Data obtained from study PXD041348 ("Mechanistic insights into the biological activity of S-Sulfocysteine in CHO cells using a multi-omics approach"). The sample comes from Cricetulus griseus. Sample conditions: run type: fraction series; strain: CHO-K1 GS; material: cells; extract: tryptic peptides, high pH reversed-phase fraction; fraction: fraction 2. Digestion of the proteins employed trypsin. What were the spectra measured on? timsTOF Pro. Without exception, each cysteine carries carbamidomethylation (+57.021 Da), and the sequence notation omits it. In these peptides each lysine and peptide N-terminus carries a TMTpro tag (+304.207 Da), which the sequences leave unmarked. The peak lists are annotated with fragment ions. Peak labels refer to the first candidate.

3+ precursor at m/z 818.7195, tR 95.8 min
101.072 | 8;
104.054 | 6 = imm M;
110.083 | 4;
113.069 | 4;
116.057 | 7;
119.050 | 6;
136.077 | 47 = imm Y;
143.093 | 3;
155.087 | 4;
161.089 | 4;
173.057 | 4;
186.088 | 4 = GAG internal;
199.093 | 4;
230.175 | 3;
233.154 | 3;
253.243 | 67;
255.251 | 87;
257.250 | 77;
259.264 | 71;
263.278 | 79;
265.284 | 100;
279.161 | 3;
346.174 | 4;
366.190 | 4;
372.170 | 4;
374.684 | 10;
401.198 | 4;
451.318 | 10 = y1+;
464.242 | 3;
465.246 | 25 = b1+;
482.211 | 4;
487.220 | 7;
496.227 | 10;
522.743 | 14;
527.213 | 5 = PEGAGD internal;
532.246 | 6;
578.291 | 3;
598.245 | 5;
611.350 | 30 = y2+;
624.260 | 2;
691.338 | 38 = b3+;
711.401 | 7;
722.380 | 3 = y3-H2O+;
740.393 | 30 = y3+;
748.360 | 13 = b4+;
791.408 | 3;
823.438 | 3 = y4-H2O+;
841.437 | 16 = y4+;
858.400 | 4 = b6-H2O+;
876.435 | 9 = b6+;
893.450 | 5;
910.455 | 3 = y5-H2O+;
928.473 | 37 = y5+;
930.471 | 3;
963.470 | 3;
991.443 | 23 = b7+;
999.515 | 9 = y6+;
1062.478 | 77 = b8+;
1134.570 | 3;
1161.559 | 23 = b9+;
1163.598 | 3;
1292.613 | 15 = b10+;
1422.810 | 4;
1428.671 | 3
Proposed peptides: {"CPEGAGDAVMYASTECK": 0.99}
Modifications: only the fixed ones
Precursor mass error: -6.3 ppm
Matched intensity: 40%
Bond coverage: 14 of 16
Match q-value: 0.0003
Neutral mass: 2453.137 Da